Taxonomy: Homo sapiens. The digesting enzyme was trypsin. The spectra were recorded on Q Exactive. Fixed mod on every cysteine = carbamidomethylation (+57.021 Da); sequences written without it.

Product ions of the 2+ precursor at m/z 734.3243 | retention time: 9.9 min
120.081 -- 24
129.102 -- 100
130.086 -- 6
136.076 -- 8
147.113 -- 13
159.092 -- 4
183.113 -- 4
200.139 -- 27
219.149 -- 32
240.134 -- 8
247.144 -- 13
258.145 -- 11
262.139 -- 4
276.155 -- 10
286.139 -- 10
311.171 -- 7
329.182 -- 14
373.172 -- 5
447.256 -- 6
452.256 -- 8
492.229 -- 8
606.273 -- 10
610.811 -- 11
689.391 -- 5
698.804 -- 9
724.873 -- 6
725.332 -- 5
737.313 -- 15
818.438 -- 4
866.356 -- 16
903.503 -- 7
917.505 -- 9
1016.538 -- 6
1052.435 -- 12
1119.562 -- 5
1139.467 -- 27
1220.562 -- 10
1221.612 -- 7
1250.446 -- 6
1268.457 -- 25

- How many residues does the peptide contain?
  Its length is 12 residues.

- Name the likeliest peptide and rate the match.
  AKESWEMNSEEK - 99%

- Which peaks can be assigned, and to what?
  129.102  y1-H2O
130.086  y1-NH3
147.113  y1
159.092  W immonium
183.113  b2-NH3
200.139  b2
258.145  y2-H2O
276.155  y2
311.171  b3-H2O
329.182  b3
492.229  y4
606.273  y5
698.804  y11++
737.313  y6
866.356  y7
1052.435  y8
1139.467  y9

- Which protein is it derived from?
  Peptidyl-prolyl cis-trans isomerase FKBP4 (FKBP4, Q02790), residues 255 to 266.

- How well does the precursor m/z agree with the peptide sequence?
  m/z calculated: 734.3247. Resulting error: -0.5 ppm.

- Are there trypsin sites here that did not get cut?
  Total missed: 1 (after K2).

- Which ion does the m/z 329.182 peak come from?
  What appears at m/z 329.182 is b3, namely the first 3 residues (AKE), charge 1+.